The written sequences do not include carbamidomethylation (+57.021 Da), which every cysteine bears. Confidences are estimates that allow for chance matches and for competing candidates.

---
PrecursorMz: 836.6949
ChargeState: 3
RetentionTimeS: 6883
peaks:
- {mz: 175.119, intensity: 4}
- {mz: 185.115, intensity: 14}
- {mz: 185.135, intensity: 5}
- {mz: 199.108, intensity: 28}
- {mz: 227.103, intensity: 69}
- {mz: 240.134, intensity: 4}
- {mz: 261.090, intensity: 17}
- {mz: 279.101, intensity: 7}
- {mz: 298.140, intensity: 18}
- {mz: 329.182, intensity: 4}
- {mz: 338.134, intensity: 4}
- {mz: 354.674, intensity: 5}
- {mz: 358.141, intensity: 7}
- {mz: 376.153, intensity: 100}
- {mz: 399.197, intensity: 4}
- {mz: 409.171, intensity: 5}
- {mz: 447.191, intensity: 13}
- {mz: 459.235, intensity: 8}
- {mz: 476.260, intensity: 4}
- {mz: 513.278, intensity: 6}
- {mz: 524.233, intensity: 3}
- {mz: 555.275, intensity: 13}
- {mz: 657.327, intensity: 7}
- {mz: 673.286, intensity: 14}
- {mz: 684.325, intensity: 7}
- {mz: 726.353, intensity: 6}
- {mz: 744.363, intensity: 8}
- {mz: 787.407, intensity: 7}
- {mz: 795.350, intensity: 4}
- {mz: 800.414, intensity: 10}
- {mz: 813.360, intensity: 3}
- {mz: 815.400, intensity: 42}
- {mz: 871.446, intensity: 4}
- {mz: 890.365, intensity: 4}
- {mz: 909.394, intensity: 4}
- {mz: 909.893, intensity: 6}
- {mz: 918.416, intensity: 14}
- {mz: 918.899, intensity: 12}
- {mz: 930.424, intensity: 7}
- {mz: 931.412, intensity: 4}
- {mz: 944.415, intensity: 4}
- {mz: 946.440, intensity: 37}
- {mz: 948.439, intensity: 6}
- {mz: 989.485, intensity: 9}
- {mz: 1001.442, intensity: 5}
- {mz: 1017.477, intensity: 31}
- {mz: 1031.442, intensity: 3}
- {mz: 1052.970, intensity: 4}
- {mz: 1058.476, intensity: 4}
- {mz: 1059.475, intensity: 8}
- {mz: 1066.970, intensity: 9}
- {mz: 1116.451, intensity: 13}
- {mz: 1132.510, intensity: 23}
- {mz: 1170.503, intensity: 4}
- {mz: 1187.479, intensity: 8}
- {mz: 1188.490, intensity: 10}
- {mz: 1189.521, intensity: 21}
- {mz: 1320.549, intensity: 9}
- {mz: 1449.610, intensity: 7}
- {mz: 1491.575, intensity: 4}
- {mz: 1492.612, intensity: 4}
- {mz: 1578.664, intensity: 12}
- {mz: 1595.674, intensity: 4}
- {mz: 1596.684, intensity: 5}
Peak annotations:
- int(EP-CO), 199.11
- int(EP), 227.10
- y2-H2O+, 261.09
- y2+, 279.10
- int(PEA), 298.14
- y3-H2O+, 358.14
- y3+, 376.15
- b8-H2O++, 399.20
- y4+, 447.19
- b4+, 513.28
- int(PEAPE), 524.23
- b6+, 657.33
- y6+, 673.29
- b7-H2O+, 726.35
- b7+, 744.36
- a8+, 787.41
- b8+, 815.40
- b17-H2O++, 909.39
- b17-NH3++, 909.89
- y8+, 930.42
- b9+, 946.44
- a10+, 989.49
- b10+, 1017.48
- b19++, 1031.44
- y9+, 1059.48
- b20++, 1066.97
- b11+, 1132.51
- y10-H2O+, 1170.50
- y10+, 1188.49
- b12+, 1189.52
- b13+, 1320.55
- b14+, 1449.61
- y13+, 1491.58
- b15+, 1578.66
Call: RLNEGSSAMAN(deam)GMEEKEPEAPEM
Confidence: 0.99
Runners-up: none close
Chemical formula: C100H162N28O41S3 | Monoisotopic mass: 2507.0614 Da | Mass error: +0.6 ppm | Share of listed intensity explained: 75% | Bond coverage: 15 of 22 | Source protein: Septin-9 (SEPTIN9, Q9UHD8) | Position in protein: 564-586 | Species: Homo sapiens | Neutral mass: 2507.063 Da | Order taken from the database: R1-E4, G5-S6, K16-E17, P18-E19, E22-M23

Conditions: In terms of species, the sample is from Homo sapiens. Sample conditions: material: high-grade serous ovarian tumour tissue; clinical group: high-grade serous ovarian cancer. Spectra were acquired by HCD fragmentation.